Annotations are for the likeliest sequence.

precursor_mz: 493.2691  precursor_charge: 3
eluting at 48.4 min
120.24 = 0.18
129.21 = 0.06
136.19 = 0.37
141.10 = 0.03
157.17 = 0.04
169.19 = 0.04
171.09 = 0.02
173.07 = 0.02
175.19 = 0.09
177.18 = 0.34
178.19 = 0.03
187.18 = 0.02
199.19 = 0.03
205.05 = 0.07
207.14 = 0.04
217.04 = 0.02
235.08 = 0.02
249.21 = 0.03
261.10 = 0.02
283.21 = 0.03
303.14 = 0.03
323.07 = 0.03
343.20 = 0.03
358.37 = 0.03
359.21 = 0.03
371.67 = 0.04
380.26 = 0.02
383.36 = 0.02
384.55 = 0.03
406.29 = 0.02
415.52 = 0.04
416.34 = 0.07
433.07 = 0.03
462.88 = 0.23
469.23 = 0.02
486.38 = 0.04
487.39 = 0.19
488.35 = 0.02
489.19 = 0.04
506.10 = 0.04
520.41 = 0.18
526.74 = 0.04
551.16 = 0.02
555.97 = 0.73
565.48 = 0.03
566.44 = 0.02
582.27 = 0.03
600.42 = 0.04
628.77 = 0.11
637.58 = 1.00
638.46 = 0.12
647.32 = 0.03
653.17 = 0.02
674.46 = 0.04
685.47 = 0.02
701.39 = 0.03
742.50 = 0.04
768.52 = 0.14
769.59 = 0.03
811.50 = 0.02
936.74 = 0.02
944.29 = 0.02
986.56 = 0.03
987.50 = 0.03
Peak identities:
120.24,immonium F
136.19,immonium Y
157.17,y1-H2O+
175.19,y1+
177.18,a2+
187.18,b2-H2O+
359.21,y3+
416.34,y4+
462.88,y9++
487.39,y5+
488.35,y5+ M+1
520.41,y10++
555.97,y11++
600.42,y6+
628.77,y12-H2O++ or y12-NH3++
637.58,y12++
768.52,y8+
769.59,y8+ M+1
Match: GFYADRPALAGAIR, probability 99%
Formula: C67H104N20O18
Calculated mass: 1476.7837 Da
Precursor error: +1.2 ppm
Neutral mass: 1476.785 Da
Stretches of unproven order: G1-F2, P7-A8, A12-I13

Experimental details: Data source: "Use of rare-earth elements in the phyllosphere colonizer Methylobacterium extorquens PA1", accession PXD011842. The sample derives from Methylorubrum extorquens PA1. The sample: strain: PA1; material: bacterial cells. The digesting enzyme was trypsin. For these measurements the instrument was Orbitrap Fusion and fragmentation was done by HCD. MS2 resolution: low (0.5 m/z tolerance).